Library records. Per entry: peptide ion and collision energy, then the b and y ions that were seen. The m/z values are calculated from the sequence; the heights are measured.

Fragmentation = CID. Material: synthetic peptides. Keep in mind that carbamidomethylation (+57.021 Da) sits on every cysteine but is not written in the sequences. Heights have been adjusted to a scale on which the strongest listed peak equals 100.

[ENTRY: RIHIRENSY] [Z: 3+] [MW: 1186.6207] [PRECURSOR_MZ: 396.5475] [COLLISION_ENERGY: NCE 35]
182.081;31 = y1
204.129;6 = b3^2
260.671;1 = b4^2
269.113;8 = y2
270.192;3 = b2
338.722;5 = b5^2
383.156;4 = y3
391.196;57 = y6^2
403.243;2 = b6^2
407.251;8 = b3
460.265;30 = b7^2
503.781;100 = b8^2
668.300;3 = y5
781.384;2 = y6
$$$$

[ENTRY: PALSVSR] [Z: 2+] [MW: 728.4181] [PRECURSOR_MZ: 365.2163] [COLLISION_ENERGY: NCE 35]
169.097;51 = b2
175.119;5 = y1
262.151;6 = y2
281.171;1 = y5^2
282.181;20 = b3
361.219;5 = y3
448.251;51 = y4
468.282;1 = b5
561.336;100 = y5
632.373;29 = y6
$$$$

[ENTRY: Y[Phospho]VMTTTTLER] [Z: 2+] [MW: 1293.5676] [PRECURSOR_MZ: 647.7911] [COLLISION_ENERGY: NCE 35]
304.162;29 = y2
310.174;1 = y5^2
343.105;54 = b2
360.698;2 = y6^2
417.246;18 = y3
474.146;35 = b3
476.742;18 = y8^2
518.293;33 = y4
526.276;2 = y9^2
575.194;39 = b4
619.341;83 = y5
676.241;17 = b5
720.389;68 = y6
777.289;14 = b6
821.436;100 = y7
878.337;8 = b7
952.477;98 = y8
991.421;23 = b8
1051.545;2 = y9
1120.463;15 = b9
$$$$

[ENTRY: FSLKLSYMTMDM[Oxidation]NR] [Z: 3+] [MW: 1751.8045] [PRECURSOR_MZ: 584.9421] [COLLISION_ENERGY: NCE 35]
175.119;1 = y1
235.108;7 = b2
276.116;6 = y4^2
289.162;9 = y2
295.189;3 = b5^2
338.705;1 = b6^2
341.636;19 = y5^2
348.192;3 = b3
392.160;34 = y6^2
420.237;4 = b7^2
436.197;15 = y3
457.680;15 = y7^2
476.287;12 = b4
485.757;19 = b8^2
536.281;55 = b9^2
539.212;12 = y8^2
551.224;100 = y4
589.371;3 = b5
601.801;10 = b10^2
639.270;4 = y10^2
659.315;16 = b11^2
676.403;12 = b6
682.265;57 = y5
703.317;9 = y11^2
732.832;9 = b12^2
759.859;27 = y12^2
783.312;55 = y6
789.854;9 = b13^2
803.375;6 = y13^2
839.466;37 = b7
914.353;4 = y7
970.507;31 = b8
1071.554;21 = b9
$$$$

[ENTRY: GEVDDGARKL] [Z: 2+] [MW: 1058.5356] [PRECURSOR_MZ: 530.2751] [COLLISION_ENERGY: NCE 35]
187.071;15 = b2
260.197;2 = y2
272.682;3 = y5^2
286.140;7 = b3
330.195;19 = y6^2
387.709;28 = y7^2
401.167;13 = b4
416.298;3 = y3
437.243;100 = y8^2
464.728;11 = b9^2
487.335;3 = y4
501.764;3 = y9^2
516.194;8 = b5
544.357;32 = y5
644.252;2 = b7
659.383;43 = y6
774.410;34 = y7
800.353;3 = b8
873.479;7 = y8
928.448;1 = b9
$$$$

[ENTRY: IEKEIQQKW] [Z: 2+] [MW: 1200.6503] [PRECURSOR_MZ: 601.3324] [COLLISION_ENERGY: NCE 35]
205.097;19 = y1
243.134;13 = b2
250.639;3 = b4^2
333.192;20 = y2
371.229;12 = b3
416.222;5 = y6^2
435.240;6 = b7^2
461.251;10 = y3
480.269;68 = y7^2
499.287;100 = b8^2
500.271;34 = b4
544.790;19 = y8^2
589.309;31 = y4
613.356;13 = b5
702.393;20 = y5
741.414;17 = b6
831.436;28 = y6
869.473;31 = b7
959.531;26 = y7
997.568;52 = b8
$$$$

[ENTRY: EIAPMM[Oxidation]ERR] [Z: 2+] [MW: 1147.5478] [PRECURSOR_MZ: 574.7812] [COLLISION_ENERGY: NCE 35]
331.220;16 = y2
418.199;9 = y6^2
453.718;3 = y7^2
510.260;28 = y8^2
542.264;100 = b5
818.342;9 = b7
$$$$